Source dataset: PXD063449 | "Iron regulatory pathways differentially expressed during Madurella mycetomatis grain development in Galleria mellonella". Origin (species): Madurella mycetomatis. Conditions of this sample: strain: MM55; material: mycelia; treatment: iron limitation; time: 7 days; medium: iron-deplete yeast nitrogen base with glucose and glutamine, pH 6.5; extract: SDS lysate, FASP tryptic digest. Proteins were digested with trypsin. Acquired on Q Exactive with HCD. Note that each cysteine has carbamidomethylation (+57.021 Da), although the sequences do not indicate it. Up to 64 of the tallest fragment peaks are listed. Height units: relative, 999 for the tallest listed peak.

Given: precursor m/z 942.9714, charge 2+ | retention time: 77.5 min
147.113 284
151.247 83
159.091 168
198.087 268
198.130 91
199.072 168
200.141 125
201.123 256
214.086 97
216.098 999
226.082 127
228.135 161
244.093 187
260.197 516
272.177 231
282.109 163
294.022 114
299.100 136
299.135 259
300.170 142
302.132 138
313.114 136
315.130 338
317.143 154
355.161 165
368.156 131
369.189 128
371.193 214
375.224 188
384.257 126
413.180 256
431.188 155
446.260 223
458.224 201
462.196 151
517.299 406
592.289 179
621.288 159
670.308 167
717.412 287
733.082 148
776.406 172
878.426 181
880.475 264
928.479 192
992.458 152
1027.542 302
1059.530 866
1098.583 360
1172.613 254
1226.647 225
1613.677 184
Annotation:
216.098 b2
260.197 y2
517.299 y5
1098.583 y10
315.130 int(DQA)
1027.542 y9
717.412 y7
147.113 y1
198.087 b2-H2O
880.475 y8
299.135 b3-H2O
413.180 b4-H2O
201.123 int(SL)
1226.647 y11
446.260 y4
371.193 int(LAAD)
375.224 y3
244.093 int(DQ)
199.072 b2-NH3
228.135 int(NI)
431.188 b4
317.143 b3
462.196 int(DQAF)
200.141 int(NI-CO)
Matches:
* TNTNIDQAFYSLAADIK | 99%
Modified residues: none
Formula: C83H129N21O29
Matched intensity: 57%
Bond coverage: 13 of 16
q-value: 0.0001
Protein's organism: Madurella mycetomatis